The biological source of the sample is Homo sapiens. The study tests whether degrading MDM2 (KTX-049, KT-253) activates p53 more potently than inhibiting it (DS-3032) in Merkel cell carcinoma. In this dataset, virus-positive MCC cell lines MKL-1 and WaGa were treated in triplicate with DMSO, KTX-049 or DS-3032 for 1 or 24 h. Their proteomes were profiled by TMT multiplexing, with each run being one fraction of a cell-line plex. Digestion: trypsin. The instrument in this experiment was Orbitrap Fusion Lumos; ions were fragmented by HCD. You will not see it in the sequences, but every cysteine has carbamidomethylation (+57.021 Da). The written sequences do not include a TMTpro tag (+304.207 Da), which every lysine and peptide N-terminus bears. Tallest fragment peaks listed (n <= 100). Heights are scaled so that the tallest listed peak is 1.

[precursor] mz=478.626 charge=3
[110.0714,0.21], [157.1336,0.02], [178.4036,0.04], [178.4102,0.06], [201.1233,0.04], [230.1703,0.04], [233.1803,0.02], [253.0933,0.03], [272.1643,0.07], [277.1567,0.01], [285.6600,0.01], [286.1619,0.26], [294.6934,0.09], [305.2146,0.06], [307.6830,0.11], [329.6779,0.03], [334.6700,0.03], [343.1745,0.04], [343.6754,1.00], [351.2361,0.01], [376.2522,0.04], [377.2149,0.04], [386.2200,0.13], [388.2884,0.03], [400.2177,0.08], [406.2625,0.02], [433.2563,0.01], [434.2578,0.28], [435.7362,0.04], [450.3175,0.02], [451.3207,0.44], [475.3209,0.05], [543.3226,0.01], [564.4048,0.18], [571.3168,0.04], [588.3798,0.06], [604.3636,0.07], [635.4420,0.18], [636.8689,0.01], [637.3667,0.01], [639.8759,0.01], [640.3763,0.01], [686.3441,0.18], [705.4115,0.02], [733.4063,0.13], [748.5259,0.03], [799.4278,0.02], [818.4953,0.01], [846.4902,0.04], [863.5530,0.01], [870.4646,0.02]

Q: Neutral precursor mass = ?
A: Neutral mass = 3 × (m/z − 1.00728) = 1432.856 Da.

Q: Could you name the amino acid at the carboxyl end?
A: Lysine, written K.

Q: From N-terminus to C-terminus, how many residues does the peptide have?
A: Peptide length = 7 residues.

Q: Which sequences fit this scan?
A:
* EHDIAIK - secure

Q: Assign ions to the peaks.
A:
m/z 451.3207: y1
m/z 564.4048: y2
m/z 635.4420: y3
m/z 748.5259: y4
m/z 863.5530: y5
m/z 434.2578: b1
m/z 571.3168: b2
m/z 286.1619: b2(2+)
m/z 686.3441: b3
m/z 343.6754: b3(2+)
m/z 799.4278: b4
m/z 400.2177: b4(2+)
m/z 870.4646: b5
m/z 435.7362: b5(2+)
m/z 277.1567: b2-H2O(2+)
m/z 334.6700: b3-H2O(2+)
m/z 406.2625: a1
m/z 543.3226: a2
m/z 253.0933: internal-HD
m/z 110.0714: imm. H
m/z 305.2146: cleaved tag

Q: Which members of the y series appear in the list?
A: y1, y2, y3, y4 and y5.

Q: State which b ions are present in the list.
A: b1, b2, b3, b4 and b5.